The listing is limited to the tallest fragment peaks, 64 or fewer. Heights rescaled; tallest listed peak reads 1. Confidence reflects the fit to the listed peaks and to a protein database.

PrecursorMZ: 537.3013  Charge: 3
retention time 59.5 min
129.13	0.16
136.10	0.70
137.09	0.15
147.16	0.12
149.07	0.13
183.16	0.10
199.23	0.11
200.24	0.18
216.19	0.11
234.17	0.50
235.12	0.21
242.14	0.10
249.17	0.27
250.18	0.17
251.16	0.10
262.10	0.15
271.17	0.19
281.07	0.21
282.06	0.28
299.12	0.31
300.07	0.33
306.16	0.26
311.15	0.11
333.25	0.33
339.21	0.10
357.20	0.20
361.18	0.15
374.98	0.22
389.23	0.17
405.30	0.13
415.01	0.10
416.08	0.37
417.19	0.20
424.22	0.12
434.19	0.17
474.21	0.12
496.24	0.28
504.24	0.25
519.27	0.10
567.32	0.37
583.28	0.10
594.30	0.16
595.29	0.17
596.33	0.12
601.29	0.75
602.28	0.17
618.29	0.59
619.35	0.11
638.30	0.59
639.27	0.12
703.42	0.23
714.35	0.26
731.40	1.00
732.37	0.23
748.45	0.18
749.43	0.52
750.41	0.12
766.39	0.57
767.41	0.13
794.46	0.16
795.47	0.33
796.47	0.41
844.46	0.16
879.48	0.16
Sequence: KEVFNILQAAYVSK
Assignment confidence: confident, 99%
Other candidates: n/a
Modifications: none; Calculated monoisotopic mass: 1608.8875 Da; Error: -3.4 ppm; Backbone bonds with an ion: 11 of 13; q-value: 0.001; Protein's organism: Homo sapiens
Fragment assignments: 129.13 is y1-18, 136.10 is Imm-Y, 147.16 is y1, 234.17 is y2, 333.25 is y3, 339.21 is b3-18, 357.20 is b3, 496.24 is y4, 504.24 is b4, 567.32 is y5, 601.29 is b5-17, 602.28 is b5-17 iso1, 618.29 is b5, 619.35 is b5 iso1, 638.30 is y6, 639.27 is y6 iso1, 703.42 is a6, 714.35 is b6-17, 731.40 is b6, 766.39 is y7, 767.41 is y7 iso1, 844.46 is b7, 879.48 is y8

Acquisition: Source species: Homo sapiens. Recorded for this sample: run type: fraction series; strain: HCCLM3; material: cultured cells; health: hepatocellular carcinoma; medium: DMEM with 10% fetal bovine serum; extract: whole-cell lysate tryptic peptides, high-pH reversed-phase fractionated; fraction: 1. The peptides come from proteins digested with trypsin. Mass spectrometer Q Exactive HF, fragmentation HCD. The fragment scans are low resolution (about ±0.5 m/z).